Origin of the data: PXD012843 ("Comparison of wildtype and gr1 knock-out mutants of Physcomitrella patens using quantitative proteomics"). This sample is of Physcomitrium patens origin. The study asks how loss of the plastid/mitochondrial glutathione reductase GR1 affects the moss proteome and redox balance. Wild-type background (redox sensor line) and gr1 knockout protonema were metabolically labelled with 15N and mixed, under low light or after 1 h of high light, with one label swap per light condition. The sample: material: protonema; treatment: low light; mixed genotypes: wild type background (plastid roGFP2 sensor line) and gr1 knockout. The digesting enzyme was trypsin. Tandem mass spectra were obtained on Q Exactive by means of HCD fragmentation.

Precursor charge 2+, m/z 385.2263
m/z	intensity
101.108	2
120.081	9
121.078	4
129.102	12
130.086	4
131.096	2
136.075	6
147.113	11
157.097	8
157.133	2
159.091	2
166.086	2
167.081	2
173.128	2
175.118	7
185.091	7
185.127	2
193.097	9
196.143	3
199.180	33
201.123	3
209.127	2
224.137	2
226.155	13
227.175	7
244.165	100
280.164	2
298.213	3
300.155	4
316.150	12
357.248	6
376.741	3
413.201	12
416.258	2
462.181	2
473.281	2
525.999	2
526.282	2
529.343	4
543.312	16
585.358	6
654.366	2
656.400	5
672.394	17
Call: PSLDLPK
ID confidence: 80%
Measured neutral mass: 768.438 Da
Fragment assignments: 101.108 imm. K, 129.102 y1-H2O, 130.086 y1-NH3, 147.113 y1, 157.097 a2, 167.081 b2-H2O, 173.128 int(SL-CO), 185.091 b2, 201.123 int(SL), 226.155 y2-H2O, 244.165 y2, 280.164 b3-H2O, 316.150 int(SLD), 357.248 y3, 413.201 b4, 526.282 b5, 585.358 y5, 672.394 y6